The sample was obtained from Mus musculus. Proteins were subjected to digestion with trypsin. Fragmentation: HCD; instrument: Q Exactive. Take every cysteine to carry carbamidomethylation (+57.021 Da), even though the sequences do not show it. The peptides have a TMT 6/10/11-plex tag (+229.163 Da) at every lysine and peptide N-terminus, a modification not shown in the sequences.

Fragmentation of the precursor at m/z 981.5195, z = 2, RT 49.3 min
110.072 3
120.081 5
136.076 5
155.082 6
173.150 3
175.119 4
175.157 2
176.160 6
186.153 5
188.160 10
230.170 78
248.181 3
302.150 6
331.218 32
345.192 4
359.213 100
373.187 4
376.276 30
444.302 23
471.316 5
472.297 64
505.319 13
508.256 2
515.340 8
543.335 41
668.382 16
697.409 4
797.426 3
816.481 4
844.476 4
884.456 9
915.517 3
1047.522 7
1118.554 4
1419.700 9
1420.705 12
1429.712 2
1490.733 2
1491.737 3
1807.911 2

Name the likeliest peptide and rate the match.
EIAPGFAYSEYEK
Reliability: confident

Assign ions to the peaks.
mz,ion
120.081,F immonium
136.076,Y immonium
155.082,internal PG
230.170,tag ion
302.150,internal PGF
331.218,a1
359.213,b1
373.187,internal APGF
376.276,y1
444.302,a2
472.297,b2
505.319,y2
515.340,a3
543.335,b3
668.382,y3
697.409,b5
797.426,y4
816.481,a6
844.476,b6
884.456,y5
915.517,b7
1047.522,y6
1118.554,y7
1419.700,y10
1420.705,y10 isotope
1490.733,y11
1491.737,y11 isotope